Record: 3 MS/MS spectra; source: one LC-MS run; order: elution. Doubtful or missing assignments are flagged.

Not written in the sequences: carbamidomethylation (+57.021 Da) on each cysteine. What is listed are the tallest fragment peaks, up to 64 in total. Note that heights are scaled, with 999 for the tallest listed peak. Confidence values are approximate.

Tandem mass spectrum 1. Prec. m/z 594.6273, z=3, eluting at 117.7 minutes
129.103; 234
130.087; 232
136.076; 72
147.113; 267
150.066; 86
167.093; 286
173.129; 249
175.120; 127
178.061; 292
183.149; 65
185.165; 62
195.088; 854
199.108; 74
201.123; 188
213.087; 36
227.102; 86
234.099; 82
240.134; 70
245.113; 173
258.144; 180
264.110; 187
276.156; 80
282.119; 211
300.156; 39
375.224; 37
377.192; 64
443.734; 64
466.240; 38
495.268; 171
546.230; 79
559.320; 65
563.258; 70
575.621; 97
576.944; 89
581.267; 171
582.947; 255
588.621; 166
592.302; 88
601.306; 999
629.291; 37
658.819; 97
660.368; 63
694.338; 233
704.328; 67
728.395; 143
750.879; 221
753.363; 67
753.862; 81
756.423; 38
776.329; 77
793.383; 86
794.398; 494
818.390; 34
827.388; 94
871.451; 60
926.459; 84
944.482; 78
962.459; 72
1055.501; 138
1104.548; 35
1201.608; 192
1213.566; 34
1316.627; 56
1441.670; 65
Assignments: 147.11 = y1, 276.16 = y2, 495.27 = y8++, 1104.55 = y9, 1201.61 = y10, 601.31 = y10++, 1316.63 = y11, 658.82 = y11++, 694.34 = y12++, 750.88 = y13++, 794.40 = y14++, 575.62 = y15+++, 195.09 = b2, 282.12 = b3, 466.24 = b5, 581.27 = b6, 753.86 = b14++, 818.39 = b15++, 129.10 = y1-H2O, 130.09 = y1-NH3, 258.14 = y2-H2O, 592.30 = y10-H2O++, 264.11 = b3-H2O, 377.19 = b4-H2O, 563.26 = b6-H2O, 167.09 = a2, 588.62 = precursor-H2O+++, 173.13 = internal-SL-CO, 201.12 = internal-SL, 213.09 = internal-DP, 300.16 = internal-LAD
Peptide matches:
#1 GHSLADPDE[Methyl]LRSAE[Methyl]EK [0.40]
#2 GHSLADPDELR[Methyl]SAE[Methyl]EK [0.30]
#3 GHSLADPDE[Methyl]LR[Methyl]SAEEK [0.10]
The fragments leave the site open.

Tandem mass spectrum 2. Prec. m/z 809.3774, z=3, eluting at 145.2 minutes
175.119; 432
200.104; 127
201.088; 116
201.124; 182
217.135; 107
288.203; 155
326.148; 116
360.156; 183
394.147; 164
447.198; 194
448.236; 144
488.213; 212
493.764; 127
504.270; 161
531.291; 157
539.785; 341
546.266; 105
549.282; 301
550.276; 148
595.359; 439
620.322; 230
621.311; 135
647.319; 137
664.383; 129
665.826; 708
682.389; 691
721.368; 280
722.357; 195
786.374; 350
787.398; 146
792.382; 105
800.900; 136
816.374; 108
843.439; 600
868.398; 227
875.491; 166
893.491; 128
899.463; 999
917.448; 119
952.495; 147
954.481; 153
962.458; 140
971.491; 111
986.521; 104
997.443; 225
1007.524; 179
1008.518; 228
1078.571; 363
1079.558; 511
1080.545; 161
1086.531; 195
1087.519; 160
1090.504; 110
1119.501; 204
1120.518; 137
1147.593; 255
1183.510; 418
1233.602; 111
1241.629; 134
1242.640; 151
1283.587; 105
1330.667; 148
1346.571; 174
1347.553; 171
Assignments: 175.12 = y1, 288.20 = y2, 448.24 = y3, 549.28 = y4, 620.32 = y5, 721.37 = y6, 868.40 = y7, 997.44 = y8, 1183.51 = y10, 1346.57 = y11, 1080.55 = b11, 1283.59 = b13-NH3
Peptide matches:
#1 RPDVISP[Oxidation]GGNAYGEEM[Oxidation]TATCLR [0.30]

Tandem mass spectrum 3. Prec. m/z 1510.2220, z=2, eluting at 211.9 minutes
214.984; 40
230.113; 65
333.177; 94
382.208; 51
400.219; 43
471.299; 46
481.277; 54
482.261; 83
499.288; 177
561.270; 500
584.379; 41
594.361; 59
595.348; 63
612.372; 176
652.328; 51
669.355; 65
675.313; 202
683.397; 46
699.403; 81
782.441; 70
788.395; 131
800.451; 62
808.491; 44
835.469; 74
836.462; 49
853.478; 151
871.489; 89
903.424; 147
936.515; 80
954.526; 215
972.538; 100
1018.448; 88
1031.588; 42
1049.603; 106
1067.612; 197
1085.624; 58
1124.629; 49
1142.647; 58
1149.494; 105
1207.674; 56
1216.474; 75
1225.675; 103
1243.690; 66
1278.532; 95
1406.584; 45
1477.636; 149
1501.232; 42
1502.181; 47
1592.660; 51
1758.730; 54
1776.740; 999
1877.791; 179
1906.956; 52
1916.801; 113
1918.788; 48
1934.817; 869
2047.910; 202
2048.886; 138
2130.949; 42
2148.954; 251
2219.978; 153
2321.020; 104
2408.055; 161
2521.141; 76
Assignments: 400.22 = b4, 499.29 = b5, 612.37 = b6, 699.40 = b7, 800.45 = b8, 871.49 = b9, 972.54 = b10, 1085.62 = b11, 1142.65 = b12, 1243.69 = b13, 382.21 = b4-H2O, 481.28 = b5-H2O, 482.26 = b5-NH3, 594.36 = b6-H2O, 595.35 = b6-NH3, 782.44 = b8-H2O, 853.48 = b9-H2O, 954.53 = b10-H2O, 1067.61 = b11-H2O, 1124.63 = b12-H2O, 1225.68 = b13-H2O, 584.38 = a6
Peptide matches:
#1 GLTQVLSTATLGTPSDAQEM[Oxidation]DDLNPSPDK isolated at M+2 [0.65]
#2 GLTQVLSTATLGTPSDAQEM[Oxidation]DDLN[Deamidated]PSPDK isolated at M+1 [0.10]
Deamidation and a 13C precursor both add about 1 Da.

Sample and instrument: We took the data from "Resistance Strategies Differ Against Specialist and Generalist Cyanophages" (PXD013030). Conditions of this sample: organism: Synechococcus; treatment: cyanophage infection. The peptides come from proteins digested with trypsin. Fragmentation by HCD; spectra measured on Q Exactive.